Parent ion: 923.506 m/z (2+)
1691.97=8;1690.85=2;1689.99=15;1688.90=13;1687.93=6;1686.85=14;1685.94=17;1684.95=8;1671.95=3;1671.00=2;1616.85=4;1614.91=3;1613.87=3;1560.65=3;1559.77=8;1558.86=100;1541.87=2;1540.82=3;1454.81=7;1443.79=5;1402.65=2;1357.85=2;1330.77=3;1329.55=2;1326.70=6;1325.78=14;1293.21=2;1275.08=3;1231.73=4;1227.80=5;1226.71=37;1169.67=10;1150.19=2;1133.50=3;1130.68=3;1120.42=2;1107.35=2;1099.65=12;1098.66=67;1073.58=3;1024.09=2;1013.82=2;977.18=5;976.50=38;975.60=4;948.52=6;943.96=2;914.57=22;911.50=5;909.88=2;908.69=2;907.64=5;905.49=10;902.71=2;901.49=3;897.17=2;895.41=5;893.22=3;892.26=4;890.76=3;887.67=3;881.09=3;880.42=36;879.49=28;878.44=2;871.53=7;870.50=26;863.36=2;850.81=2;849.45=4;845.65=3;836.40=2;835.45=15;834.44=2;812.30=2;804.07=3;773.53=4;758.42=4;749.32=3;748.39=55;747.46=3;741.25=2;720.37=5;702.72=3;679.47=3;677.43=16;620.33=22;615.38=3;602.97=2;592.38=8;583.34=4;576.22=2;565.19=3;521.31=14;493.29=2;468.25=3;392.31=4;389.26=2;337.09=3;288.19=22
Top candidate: [+304.2071]-SEVGAPMPGTVIDIR 99%
Molecular formula: C74[13C]7H137N19[15N]2O25S
Explained intensity: 63%
Cleavages seen: 13 of 14
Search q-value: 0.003
Residues the ladder does not order: P6-M7
Matched peaks:
1558.86: b13+
1098.66: y10+
748.39: b5+
976.50: b7+
1226.71: y12+
870.50: y8+
288.19: y2+
620.33: b3+
914.57: p-H2O++
677.43: b4+
1325.78: y13+
521.31: b2+
1099.65: y10+ iso1
1169.67: y11+
1559.77: b13+ iso1
592.38: a3+
1454.81: y14+
871.53: y8+ iso1
948.52: a7+
1326.70: y13+ iso1
720.37: a5+
1443.79: b12+
1227.80: y12+ iso1
392.31: b1+
1231.73: b10+
773.53: y7+
1130.68: b9+
749.32: b5+ iso1
1671.95: b14+
615.38: y5+
1540.82: b13-H2O+
1330.77: b11+
1073.58: b8+
1541.87: b13-H2O+ iso1
493.29: a2+

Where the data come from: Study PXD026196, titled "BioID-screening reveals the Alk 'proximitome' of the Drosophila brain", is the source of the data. This one is from Drosophila melanogaster. Sample conditions: material: larval brain; extract: streptavidin pull-down of biotinylated proteins. Protein cleavage by trypsin. Setup: Orbitrap Fusion Lumos, CID. MS2 resolution: low (0.5 m/z tolerance).